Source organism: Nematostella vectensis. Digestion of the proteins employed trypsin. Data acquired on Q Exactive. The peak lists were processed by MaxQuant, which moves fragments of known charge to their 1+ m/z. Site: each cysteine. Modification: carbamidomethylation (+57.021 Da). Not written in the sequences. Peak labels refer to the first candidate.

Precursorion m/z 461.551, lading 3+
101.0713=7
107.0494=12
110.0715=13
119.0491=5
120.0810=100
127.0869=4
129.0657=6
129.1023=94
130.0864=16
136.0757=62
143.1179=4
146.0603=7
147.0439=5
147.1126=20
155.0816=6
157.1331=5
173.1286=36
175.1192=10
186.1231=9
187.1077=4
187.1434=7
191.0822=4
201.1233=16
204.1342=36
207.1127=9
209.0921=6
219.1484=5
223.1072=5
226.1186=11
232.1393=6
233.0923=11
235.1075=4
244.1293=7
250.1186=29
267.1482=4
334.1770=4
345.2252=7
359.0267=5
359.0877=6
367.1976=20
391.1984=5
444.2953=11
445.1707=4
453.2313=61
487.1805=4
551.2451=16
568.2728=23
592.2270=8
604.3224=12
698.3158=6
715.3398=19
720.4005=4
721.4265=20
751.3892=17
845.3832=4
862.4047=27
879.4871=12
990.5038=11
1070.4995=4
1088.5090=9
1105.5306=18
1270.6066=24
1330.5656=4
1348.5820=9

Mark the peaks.
147.1126	y(1)
204.1342	y(2)
367.1976	y(3)
568.2728	y(5)
715.3398	y(6)
862.4047	y(7)
990.5038	y(8)
1105.5306	y(9)
129.1023	y(1)-H2O
130.0864	y(1)-NH3
186.1231	y(2)-H2O
187.1077	y(2)-NH3
551.2451	y(5)-NH3
698.3158	y(6)-NH3
845.3832	y(7)-NH3
1088.5090	y(9)-NH3
250.1186	a(2)
244.1293	internal DK
391.1984	internal DKF
120.0810	imm F
136.0757	imm Y

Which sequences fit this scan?
NYDKFFNSYGK
Conf.: high